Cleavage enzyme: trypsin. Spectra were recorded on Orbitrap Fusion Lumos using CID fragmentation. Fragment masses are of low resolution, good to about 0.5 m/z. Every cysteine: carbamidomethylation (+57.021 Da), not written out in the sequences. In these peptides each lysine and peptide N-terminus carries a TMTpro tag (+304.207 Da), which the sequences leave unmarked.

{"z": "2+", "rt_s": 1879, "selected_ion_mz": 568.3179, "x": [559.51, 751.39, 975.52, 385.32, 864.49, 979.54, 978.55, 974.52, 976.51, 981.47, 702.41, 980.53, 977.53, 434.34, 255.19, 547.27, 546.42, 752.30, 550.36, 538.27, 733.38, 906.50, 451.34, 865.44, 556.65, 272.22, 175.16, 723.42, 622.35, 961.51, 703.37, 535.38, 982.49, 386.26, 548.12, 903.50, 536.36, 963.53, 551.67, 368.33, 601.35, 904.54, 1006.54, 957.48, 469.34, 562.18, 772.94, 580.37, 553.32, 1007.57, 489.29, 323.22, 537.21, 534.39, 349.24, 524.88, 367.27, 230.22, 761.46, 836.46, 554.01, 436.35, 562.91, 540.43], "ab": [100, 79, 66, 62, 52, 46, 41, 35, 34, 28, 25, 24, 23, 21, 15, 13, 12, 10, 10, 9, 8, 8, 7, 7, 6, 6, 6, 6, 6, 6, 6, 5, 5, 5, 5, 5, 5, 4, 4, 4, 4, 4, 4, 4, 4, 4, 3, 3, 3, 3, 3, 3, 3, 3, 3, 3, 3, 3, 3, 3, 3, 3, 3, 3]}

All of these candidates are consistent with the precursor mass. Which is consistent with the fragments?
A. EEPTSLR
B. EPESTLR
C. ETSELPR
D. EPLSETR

Choice C, ETSELPR. b and y ion matches: 6 for A, 4 for B, 11 for C and 4 for D.

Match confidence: 99%
Peak labels: y1 = 175.16; y2 = 272.22; y3 = 385.32; y5 = 601.35; y6 = 702.41; b1 = 434.34; b2 = 535.38; b3 = 622.35; b4 = 751.39; b5 = 864.49; b6 = 961.51; y2-NH3 = 255.19; y3-H2O = 367.27; y3-NH3 = 368.33; b4-H2O = 733.38; a4 = 723.42; a5 = 836.46; precursor-H2O++ = 559.51; y3 iso1 = 386.26; y6 iso1 = 703.37; b4 iso1 = 752.30; b5 iso1 = 865.44